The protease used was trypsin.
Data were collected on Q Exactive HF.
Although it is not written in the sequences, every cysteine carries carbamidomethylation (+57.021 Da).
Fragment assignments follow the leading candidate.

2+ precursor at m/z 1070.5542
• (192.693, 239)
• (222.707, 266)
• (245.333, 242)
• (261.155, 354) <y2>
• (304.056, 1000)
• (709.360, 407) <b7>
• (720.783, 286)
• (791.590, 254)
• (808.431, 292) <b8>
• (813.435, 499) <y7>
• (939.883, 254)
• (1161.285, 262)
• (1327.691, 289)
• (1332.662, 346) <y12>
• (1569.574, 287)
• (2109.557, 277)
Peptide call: NLSLSGHVGFDSLPDQLVNK
Est. probability: 60%
Precursor neutral mass: 2139.094 Da